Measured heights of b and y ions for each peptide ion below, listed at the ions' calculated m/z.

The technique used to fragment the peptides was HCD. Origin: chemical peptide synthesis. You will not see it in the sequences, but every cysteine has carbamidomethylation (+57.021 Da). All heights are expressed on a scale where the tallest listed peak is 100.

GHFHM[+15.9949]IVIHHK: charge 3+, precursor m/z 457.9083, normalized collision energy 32
147.1128	46	y1
195.0876	100	b2
211.1190	2	y3^2
240.1111	29	b4^2
267.6610	2	y4^2
284.1717	86	y2
313.6288	80	b5^2
317.1952	5	y5^2
342.1561	39	b3
370.1709	27	b6^2
419.7051	11	b7^2
421.2306	43	y3
447.2549	4	y7^2
479.2150	62	b4
515.7844	11	y8^2
534.3147	34	y4
544.7766	2	b9^2
589.3186	12	y9^2
626.2504	27	b5
633.3831	32	y5
739.3344	15	b6
746.4672	16	y6
838.4028	11	b7
893.5026	6	y7
951.4869	13	b8
1088.5458	3	b9

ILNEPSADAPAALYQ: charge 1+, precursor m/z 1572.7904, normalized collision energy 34
147.0764	28	y1
227.1754	21	b2
310.1397	53	y2
341.2183	43	b3
423.2238	13	y3
470.2609	26	b4
494.2609	10	y4
662.3508	100	y6
725.3828	9	b7
733.3879	21	y7
840.4098	10	b8
848.4149	4	y8
911.4469	28	b9
1008.4996	4	b10
1079.5367	6	b11
1103.5367	12	y11
1150.5739	6	b12

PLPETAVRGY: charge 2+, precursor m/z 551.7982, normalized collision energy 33
211.1441	15	b2
395.2037	2	y3
446.7298	51	y8^2
494.2722	4	y4
503.2718	3	y9^2
565.3093	7	y5
666.3569	36	y6
795.3995	21	y7
892.4523	100	y8
1005.5364	4	y9

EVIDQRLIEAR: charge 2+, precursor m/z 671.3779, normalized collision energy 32
175.1190	17	y1
229.1183	12	b2
246.1561	54	y2
375.1987	7	y3
379.2376	1	y6^2
443.2669	100	y7^2
488.2827	4	y4
500.7803	5	y8^2
548.8035	2	b9^2
557.3224	3	y9^2
601.3668	10	y5
606.8566	12	y10^2
741.3890	3	b6
854.4730	2	b7
967.5571	5	b8
1096.5997	40	b9
1167.6368	7	b10

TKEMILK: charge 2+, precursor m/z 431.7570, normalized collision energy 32
147.1128	70	y1
230.1499	20	b2
260.1969	54	y2
359.1925	8	b3
373.2809	18	y3
381.2331	15	y6^2
490.2330	10	b4
504.3214	16	y4
603.3171	20	b5
633.3640	100	y5
716.4011	4	b6
761.4590	13	y6

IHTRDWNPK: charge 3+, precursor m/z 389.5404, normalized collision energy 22
147.1128	1	y1
244.1656	7	y2
251.1503	13	b2
312.1666	2	b5^2
458.7354	67	y7^2
462.2278	14	b7^2
510.7541	3	b8^2
527.2649	100	y8^2
544.2878	4	y4
923.4482	2	b7

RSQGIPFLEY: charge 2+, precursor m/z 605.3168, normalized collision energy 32
182.0812	34	y1
244.1404	2	b2
271.6559	5	b5^2
311.1237	7	y2
320.1823	24	b6^2
372.1990	2	b3
393.7165	3	b7^2
424.2078	3	y3
429.2205	11	b4
450.2585	2	b8^2
542.3045	100	b5
639.3573	1	b6
668.3290	13	y5
786.4257	82	b7
899.5098	51	b8
1028.5524	26	b9

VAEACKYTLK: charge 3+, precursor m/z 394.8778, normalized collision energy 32
147.1128	100	y1
171.1128	37	b2
260.1969	34	y2
300.1554	3	b3
361.2445	37	y3
406.7204	34	y6^2
442.2390	63	y7^2
506.7602	22	y8^2
524.3079	54	y4
542.2788	54	y9^2
652.4028	43	y5
812.4335	49	y6
883.4706	79	y7
1012.5132	6	y8

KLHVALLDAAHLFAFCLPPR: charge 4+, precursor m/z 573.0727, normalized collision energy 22
175.1190	3	y1
185.1159	13	y3^2
241.6579	4	y4^2
272.1717	4	y2
275.1790	2	b5^2
321.6732	8	y5^2
331.7210	3	b6^2
369.2245	100	y3
388.2631	6	b7^2
395.2074	5	y6^2
428.2592	1	b12^3
445.7766	2	b8^2
478.3136	1	b4
481.2951	1	b9^2
482.3085	33	y4
500.9610	8	b14^3
549.3508	2	b5
549.9838	5	b15^3
585.3431	4	b11^2
603.3274	6	b16^3
641.0221	3	b17^3
641.8851	3	b12^2
642.3392	18	y5
662.4348	3	b6
700.3688	1	y12^2
715.4194	10	b13^2
750.9379	55	b14^2
757.8823	9	y13^2
789.4076	2	y6
824.4721	47	b15^2
870.9664	1	y15^2
904.4874	33	b16^2
961.0295	6	b17^2

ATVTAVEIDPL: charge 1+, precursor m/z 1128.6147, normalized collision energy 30
173.0921	31	b2
272.1605	56	b3
373.2082	65	b4
444.2453	100	b5
457.2657	42	y4
543.3137	48	b6
672.3563	10	b7

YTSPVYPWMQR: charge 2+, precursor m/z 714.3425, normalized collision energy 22
175.1190	2	y1
265.1183	14	b2
303.1775	3	y2
352.1503	4	b3
434.2180	2	y3
440.7104	4	y6^2
449.2031	1	b4
538.7709	99	y8^2
548.2715	10	b5
582.2869	100	y9^2
620.2973	1	y4
632.8108	2	y10^2
711.3348	17	b6
717.3501	80	y5
880.4134	41	y6
979.4818	8	y7
1076.5345	48	y8
1163.5667	28	y9
1264.6143	3	y10